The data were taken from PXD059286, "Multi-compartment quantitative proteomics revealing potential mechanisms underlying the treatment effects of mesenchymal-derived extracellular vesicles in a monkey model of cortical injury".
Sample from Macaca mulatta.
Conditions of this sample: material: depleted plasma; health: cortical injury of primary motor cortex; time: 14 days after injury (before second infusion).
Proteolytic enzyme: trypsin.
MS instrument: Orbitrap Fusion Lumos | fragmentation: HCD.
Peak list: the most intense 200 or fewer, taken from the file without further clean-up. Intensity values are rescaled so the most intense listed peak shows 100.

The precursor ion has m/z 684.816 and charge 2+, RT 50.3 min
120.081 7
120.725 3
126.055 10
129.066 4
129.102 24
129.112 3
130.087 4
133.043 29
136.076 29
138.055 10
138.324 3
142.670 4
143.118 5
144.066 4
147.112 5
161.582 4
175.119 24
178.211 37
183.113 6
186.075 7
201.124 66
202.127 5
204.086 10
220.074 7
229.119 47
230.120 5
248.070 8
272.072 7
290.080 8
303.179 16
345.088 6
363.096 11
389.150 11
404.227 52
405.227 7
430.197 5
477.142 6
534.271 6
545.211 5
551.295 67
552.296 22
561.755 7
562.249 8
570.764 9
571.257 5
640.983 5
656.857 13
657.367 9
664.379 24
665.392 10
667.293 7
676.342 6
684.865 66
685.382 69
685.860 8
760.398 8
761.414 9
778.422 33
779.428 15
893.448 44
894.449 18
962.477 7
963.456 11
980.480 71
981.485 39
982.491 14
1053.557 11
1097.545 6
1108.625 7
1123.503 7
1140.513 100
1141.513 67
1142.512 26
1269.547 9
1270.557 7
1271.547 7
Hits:
1. VEC[+57.0215]SDNLFTQR (0.99)
Modified residues: carbamidomethylation on C3; Formula: C56H89N17O21S; Calculated monoisotopic mass: 1367.6140 Da; Cleavages seen: 10 of 10; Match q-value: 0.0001; Observed mass: 1367.617 Da; Residues the ladder does not order: none
Fragment annotation: 175.12: y_1 +R, 303.18: y_2 +Q, 404.23: y_3 +T, 551.30: y_4 +F, 664.38: y_5 +L, 778.42: y_6 +N, 893.45: y_7 +D, 980.48: y_8 +S, 1140.51: y_9 +C[+57.0215], 570.76: y_9^2, 1269.55: y_10 +E, 229.12: b_2 +VE, 389.15: b_3 +C[+57.0215], 534.27: y_4-NH3, 962.48: y_8-H2O, 963.46: y_8-NH3, 561.76: y_9-H2O^2, 562.25: y_9-NH3^2, 201.12: a_2, 220.07: int(C[+57.0215]S-CO), 248.07: int(C[+57.0215]S), 272.07: int(EC[+57.0215]-H2O), 290.08: int(EC[+57.0215]), 345.09: int(C[+57.0215]SD-H2O), 363.10: int(C[+57.0215]SD), 430.20: int(SDNL), 477.14: int(C[+57.0215]SDN), 120.08: Imm-F, 133.04: Imm-C(cam), 202.13: a_2 13C, 230.12: b_2 13C, 405.23: y_3 13C, 552.30: y_4 13C, 779.43: y_6 13C, 894.45: y_7 13C, 981.49: y_8 13C, 982.49: y_8 13C2, 1141.51: y_9 13C, 1142.51: y_9 13C2, 1270.56: y_10 13C